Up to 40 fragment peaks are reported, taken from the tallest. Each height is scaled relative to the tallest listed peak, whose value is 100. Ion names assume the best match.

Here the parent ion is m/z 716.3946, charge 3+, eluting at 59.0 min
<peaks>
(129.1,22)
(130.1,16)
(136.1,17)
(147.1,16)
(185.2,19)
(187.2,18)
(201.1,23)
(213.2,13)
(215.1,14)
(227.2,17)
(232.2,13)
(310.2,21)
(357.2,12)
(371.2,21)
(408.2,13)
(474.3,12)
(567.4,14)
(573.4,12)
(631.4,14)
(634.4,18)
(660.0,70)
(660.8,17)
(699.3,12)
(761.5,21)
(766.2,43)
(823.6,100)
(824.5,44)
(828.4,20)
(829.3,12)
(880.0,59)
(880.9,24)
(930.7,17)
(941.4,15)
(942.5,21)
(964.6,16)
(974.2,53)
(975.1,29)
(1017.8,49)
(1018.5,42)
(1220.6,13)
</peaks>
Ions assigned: 823.6 (y15(2+)); 660.0 (y12(2+)); 880.0 (y16(2+)); 974.2 (y18(2+)); 1017.8 (y19(2+)); 766.2 (y14(2+)); 201.1 (b2); 371.2 (b4-H2O); 930.7 (y17(2+)); 567.4 (y10(2+)); 631.4 (y11(2+)); 215.1 (y2-NH3); 232.2 (y2); 699.3 (y6-H2O or b7-NH3); 474.3 (a5)
ID: ISSTIDVIGQTTTITRVEGR (99%)
PTMs: none
Theoretical neutral mass: 2146.1594 Da
Mass error: +1.2 ppm
Backbone bonds with an ion: 10 of 19
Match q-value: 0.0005
Neutral mass: 2146.162 Da
Order not shown by the fragments: V7-I8, T11-E18, G19-R20

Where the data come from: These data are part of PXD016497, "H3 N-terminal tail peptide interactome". Sample organism: Xenopus laevis. Proteins were subjected to digestion with trypsin. For these measurements the instrument was Orbitrap Fusion and fragmentation was done by HCD. Fragment m/z values are accurate only to about 0.5.